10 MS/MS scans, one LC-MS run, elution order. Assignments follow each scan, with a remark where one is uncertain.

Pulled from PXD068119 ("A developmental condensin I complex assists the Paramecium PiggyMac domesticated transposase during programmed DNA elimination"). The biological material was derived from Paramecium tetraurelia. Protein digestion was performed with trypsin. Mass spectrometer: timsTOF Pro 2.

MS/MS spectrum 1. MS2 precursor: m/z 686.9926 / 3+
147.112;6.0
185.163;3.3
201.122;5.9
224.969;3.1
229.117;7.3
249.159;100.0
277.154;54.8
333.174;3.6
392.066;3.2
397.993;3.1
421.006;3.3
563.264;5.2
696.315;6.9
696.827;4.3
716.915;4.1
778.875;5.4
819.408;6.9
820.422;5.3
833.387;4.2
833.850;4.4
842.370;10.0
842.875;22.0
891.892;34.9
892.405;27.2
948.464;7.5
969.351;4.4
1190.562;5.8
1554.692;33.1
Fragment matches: 147.11 is y1 +K, 333.17 is y2 +E[+57.0215], 563.26 is y4 +ET, 819.41 is y6 +KQ, 1190.56 is y9 +NEQ, 696.32 is y11++ +SN, 1554.69 is y12 +Y, 842.37 is y13++ +E, 891.89 is y14++ +V, 948.46 is y15++ +L, 277.15 is b2 +YL, 833.85 is y13-NH3++, 249.16 is a2, 201.12 is int VE-CO, 229.12 is int VE
Top hit: YLVEYSNNEQKQETE[+57.0215]K - 70%

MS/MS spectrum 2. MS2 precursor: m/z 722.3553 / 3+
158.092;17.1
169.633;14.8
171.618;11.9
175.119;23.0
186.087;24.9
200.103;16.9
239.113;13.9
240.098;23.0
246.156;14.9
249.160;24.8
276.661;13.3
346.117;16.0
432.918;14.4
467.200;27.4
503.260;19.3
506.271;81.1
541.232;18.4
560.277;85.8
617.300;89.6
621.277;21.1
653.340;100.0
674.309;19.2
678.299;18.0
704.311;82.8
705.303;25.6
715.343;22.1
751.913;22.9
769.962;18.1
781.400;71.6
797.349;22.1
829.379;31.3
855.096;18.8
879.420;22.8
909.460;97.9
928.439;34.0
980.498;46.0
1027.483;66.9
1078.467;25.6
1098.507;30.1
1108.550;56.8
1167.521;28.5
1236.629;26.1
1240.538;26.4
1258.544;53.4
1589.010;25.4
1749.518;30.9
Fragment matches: 175.12 is y1 +R, 506.27 is y4 +PAY, 653.34 is y5 +F, 781.40 is y6 +Q, 909.46 is y7 +Q, 980.50 is y8 +A, 1108.55 is y9 +Q, 1236.63 is y10 +Q, 715.34 is b6, 829.38 is b7 +N, 928.44 is b8 +V, 158.09 is y1-NH3
Top hit: KQNDTQNVQQAQQFPAYR via the M+1 peak - 99%

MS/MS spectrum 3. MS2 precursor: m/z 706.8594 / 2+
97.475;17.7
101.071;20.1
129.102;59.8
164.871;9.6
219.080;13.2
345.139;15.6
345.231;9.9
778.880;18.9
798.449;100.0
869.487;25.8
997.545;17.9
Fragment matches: 798.45 is y6, 869.49 is y7 +A, 997.55 is y8 +Q, 345.14 is b3 +SEQ, 101.07 is immonium Q
Top hit: SEQAQAPINE[+57.0215]IR - 30%

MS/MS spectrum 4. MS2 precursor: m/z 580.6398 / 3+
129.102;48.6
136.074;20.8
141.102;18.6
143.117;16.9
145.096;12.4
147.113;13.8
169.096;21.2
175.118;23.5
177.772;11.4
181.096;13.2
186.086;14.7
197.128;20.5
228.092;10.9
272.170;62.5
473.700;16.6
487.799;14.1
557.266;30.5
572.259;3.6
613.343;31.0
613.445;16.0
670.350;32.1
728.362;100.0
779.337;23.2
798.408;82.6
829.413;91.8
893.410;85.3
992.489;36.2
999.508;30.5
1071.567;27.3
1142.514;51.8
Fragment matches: 175.12 is y1 +R, 272.17 is y2 +P, 613.34 is y5 +QNV, 728.36 is y6 +D, 829.41 is y7 +T, 557.27 is b5, 670.35 is b6 +I, 798.41 is b8 +AG, 169.10 is b2-NH3, 186.09 is int AN, 197.13 is int VP
Top hit: KGANE[+57.0215]IAGLTDQNVPR - 65%

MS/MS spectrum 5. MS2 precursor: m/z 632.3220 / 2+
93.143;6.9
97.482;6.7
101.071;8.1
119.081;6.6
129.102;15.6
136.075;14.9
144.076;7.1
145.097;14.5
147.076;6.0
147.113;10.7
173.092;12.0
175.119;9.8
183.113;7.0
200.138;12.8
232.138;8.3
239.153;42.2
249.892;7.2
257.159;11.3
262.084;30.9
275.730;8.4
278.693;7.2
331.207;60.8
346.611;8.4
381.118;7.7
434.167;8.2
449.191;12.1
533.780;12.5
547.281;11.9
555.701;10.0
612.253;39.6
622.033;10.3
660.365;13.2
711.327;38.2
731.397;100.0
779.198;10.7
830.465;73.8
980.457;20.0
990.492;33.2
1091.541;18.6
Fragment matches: 175.12 is y1 +R, 547.28 is y4 +TD[+57.0215]V, 660.37 is y5 +L, 731.40 is y6 +A, 830.47 is y7 +V, 990.49 is y8 +C[+57.0215], 1091.54 is y9 +T, 173.09 is b2 +TA, 434.17 is b4 +TC[+57.0215], 257.16 is y2-NH3, 145.10 is a2, 262.08 is int TC[+57.0215]
Top hit: TATC[+57.0215]VALTD[+57.0215]VR - 35%

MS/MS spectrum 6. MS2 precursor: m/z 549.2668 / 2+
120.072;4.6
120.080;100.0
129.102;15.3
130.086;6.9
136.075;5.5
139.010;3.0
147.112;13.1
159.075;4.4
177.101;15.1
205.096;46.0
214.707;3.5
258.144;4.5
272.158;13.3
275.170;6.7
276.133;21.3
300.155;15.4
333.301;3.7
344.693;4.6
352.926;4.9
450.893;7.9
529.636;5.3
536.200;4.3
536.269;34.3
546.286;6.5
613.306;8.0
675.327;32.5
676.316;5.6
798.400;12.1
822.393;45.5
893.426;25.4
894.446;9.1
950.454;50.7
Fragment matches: 147.11 is y1 +K, 275.17 is y2 +Q, 546.29 is y4 +D[+57.0215]V, 675.33 is y5 +E, 822.39 is y6 +F, 893.43 is y7 +A, 950.45 is y8 +G, 205.10 is b2 +FG, 276.13 is b3 +A, 129.10 is y1-H2O, 130.09 is y1-NH3, 258.14 is y2-NH3, 177.10 is a2, 120.08 is immonium F
Top hit: FGAFED[+57.0215]VQK - 70%

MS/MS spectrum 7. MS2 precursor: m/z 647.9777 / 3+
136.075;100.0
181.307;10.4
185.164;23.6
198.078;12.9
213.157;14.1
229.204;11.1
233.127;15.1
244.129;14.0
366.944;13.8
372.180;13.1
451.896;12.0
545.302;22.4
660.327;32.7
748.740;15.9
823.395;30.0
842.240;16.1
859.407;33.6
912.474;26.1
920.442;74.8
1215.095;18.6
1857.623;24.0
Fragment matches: 545.30 is y5, 660.33 is y6 +D, 823.40 is y7 +Y, 920.44 is y8 +P, 859.41 is b8, 244.13 is y2-NH3, 136.08 is immonium Y
Top hit: N[+0.9840]GLTTDKQYPYDGVQNK - 90%

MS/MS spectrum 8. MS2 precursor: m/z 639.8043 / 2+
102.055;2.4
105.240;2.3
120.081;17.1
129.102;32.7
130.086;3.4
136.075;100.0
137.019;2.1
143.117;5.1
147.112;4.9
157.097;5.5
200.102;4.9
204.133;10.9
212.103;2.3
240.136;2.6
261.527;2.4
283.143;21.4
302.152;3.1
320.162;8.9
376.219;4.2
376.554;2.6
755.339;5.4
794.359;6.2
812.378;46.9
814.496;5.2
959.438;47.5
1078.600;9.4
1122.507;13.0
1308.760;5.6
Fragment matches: none made
Top hit: no peptide assigned

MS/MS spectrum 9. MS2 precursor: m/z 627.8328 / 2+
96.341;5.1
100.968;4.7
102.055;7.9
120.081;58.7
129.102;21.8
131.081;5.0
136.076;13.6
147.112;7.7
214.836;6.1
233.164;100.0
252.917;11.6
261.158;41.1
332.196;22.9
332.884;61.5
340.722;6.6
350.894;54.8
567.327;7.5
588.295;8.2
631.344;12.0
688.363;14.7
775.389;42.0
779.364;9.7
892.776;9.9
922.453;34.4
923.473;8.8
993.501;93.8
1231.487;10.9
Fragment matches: 147.11 is y1 +K, 631.34 is y6, 688.36 is y7 +G, 775.39 is y8 +S, 922.45 is y9 +F, 993.50 is y10 +A, 261.16 is b2 +FI, 332.20 is b3 +A, 129.10 is y1-H2O, 233.16 is a2, 120.08 is immonium F
Top hit: FIAFSGPSATQK via the M+1 peak - 99%

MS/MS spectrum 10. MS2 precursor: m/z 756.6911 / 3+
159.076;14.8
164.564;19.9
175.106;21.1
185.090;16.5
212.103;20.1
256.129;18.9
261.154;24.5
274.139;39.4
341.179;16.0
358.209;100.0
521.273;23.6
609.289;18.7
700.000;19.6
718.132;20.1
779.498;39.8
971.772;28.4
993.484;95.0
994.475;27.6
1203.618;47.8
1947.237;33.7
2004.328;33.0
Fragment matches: 261.15 is y2 +NK, 358.21 is y3 +P, 521.27 is y4 +Y, 993.48 is y9, 1203.62 is y11 +PL, 274.14 is b3 +TTA, 341.18 is y3-NH3, 185.09 is b2-H2O, 256.13 is b3-H2O, 175.11 is a2, 159.08 is int GT, 212.10 is int PN
Top hit: TTAVQESSNM[+15.9949]PLGTGAWYPNK - 90%